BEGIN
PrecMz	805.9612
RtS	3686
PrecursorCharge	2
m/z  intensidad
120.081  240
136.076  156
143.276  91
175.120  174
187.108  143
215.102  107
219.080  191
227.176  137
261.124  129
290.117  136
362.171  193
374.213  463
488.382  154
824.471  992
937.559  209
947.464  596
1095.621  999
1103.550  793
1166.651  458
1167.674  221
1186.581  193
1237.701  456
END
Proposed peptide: LIM(ox)AAGTIPYILYR
Match confidence: confident
Precursor error: +11.0 ppm; Matched intensity: 62%; Bond coverage: 7 of 13; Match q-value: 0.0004; Organism: Dictyostelium discoideum; Precursor neutral mass: 1609.908 Da
Fragment ions: 136.08 imm. Y; 175.12 y1; 219.08 int(M(ox)A); 227.18 b2; 261.12 int(PY); 290.12 int(M(ox)AA); 374.21 b3; 824.47 y6; 937.56 y7; 1095.62 y9; 1166.65 y10; 1237.70 y11

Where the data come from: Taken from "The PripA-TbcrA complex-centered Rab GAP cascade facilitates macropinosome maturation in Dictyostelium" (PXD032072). The analysed material came from Dictyostelium discoideum. Proteins were proteolysed with trypsin. MS2 spectra: HCD, acquired on Q Exactive.